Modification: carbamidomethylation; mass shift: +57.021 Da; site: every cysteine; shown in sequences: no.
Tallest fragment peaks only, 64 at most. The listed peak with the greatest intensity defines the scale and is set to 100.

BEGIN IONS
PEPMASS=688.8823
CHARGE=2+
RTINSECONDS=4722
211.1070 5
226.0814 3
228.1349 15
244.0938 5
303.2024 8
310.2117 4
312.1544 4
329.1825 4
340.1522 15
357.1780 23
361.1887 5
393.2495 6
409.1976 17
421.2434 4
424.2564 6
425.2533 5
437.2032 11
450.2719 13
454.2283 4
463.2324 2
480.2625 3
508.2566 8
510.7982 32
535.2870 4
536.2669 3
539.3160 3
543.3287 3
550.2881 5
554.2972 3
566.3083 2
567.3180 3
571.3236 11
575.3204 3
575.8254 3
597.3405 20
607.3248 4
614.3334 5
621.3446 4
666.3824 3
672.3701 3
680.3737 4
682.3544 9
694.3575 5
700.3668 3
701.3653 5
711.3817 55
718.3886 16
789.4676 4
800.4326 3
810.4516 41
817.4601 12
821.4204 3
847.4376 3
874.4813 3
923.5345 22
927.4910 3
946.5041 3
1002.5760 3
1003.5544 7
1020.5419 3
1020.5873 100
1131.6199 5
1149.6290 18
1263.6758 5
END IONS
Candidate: LNEPLVNFFVGK
Confidence: almost certain, 99%
Other possibilities: -
Monoisotopic mass: 1375.7500 Da
Error: +0.0 ppm
Matched intensity: 80%
Bonds covered: 9 of 11
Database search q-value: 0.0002
Order taken from the database: V10-K12
What each peak is:
| m/z | ion |
|---|---|
| 1020.59 | y9 |
| 711.38 | y6 |
| 810.45 | y7 |
| 510.80 | y9^2+ |
| 357.18 | b3 |
| 923.53 | y8 |
| 597.34 | y5 |
| 1149.63 | y10 |
| 718.39 | PLVNFF internal |
| 340.15 | b3-17 |
| 228.13 | b2 |
| 450.27 | y4 |
| 571.32 | PLVNF internal |
| 437.20 | b4-17 |
| 303.20 | y3 |
| 508.26 | VNFF internal |
| 1003.55 | y9-17 |
| 424.26 | PLVN internal |
| 694.36 | y6-17 |
| 211.11 | b2-17 |
| 361.19 | VNF internal |
| 244.09 | NE internal |
| 550.29 | b5-17 |
| 1263.68 | y11 |
| 1131.62 | y10-18 |
| 454.23 | b4 |
| 680.37 | p-17^2+ |
| 310.21 | PLV internal |
| 329.18 | a3 |
| 666.38 | b6 |
| 567.32 | b5 |
| 575.83 | y10^2+ isotope |
| 575.32 | y10^2+ |
| 927.49 | b8 |
| 226.08 | NE-18 internal |
| 539.32 | a5 |
| 566.31 | y10-18^2+ |

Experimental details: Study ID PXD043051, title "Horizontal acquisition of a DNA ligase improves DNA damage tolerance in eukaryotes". The sample derives from Adineta vaga. Sample details: material: whole animal soluble protein extract. Protein digestion was performed with trypsin. Instrument of acquisition: timsTOF Pro.